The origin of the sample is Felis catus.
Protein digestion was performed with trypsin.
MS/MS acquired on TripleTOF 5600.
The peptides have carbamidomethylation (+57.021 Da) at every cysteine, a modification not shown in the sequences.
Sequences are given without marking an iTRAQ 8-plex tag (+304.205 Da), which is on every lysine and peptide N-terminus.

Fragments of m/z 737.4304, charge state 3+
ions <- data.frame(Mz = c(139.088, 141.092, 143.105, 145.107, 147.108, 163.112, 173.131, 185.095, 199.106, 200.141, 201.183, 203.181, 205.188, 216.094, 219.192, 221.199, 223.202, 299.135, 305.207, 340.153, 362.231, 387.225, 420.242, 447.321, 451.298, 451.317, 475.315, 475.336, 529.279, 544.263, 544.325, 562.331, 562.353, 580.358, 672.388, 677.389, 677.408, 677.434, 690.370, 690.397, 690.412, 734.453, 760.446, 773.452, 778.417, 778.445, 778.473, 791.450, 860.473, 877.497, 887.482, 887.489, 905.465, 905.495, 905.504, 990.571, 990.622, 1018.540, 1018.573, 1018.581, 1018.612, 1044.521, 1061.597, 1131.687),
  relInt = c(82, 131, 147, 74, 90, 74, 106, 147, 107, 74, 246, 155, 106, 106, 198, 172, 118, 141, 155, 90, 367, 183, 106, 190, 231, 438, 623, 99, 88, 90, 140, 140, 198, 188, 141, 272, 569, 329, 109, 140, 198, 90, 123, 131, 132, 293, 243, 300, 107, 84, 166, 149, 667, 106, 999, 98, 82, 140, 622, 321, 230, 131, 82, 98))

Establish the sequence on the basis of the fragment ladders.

The neutral mass is 2209.269 Da for the 3+ precursor at m/z 737.4304.

y ladder, starting at 19.018 for water plus a proton, read from the C-terminus:
y1 451.317: +432.299 = K(+304.21)
y2 580.358: +129.041 = E
y3 677.408: +97.050 = P
y4 778.473: +101.065 = T
Intact peptide (MH+) less the final y ion: 1431.80 = unidentified residues

b series, N-terminal residue first, counted from a proton (1.007):
b1 362.231: +361.224 = G with the terminal +304.21
b2 475.315: +113.084 = L/I
b3 562.353: +87.038 = S
b4 690.412: +128.059 = Q
b5 791.450: +101.038 = T
b6 905.504: +114.054 = N
b7 1018.581: +113.077 = L/I

The complement of y 778.473 lies 414.23 from b 1018.581: unidentified residues

These steps get as far as GLSQTNL{414.23}TPEK, leaving the gaps open. Any L could be I.

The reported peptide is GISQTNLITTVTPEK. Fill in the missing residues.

414.23 Da is ITTV, whose residues add up to 414.248.
Whole peptide: calculated 2209.278 Da, measured 2209.269.

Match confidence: very high
Annotated peaks: 199.106: int TP, 362.231: b1, 447.321: a2, 451.317: y1, 475.315: b2, 562.353: b3, 580.358: y2, 672.388: b4-H2O, 677.408: y3, 690.412: b4, 760.446: y4-H2O, 773.452: b5-H2O, 778.473: y4, 791.450: b5, 877.497: a6, 887.489: b6-H2O, 905.504: b6, 1018.581: b7, 1061.597: y7-H2O, 1131.687: b8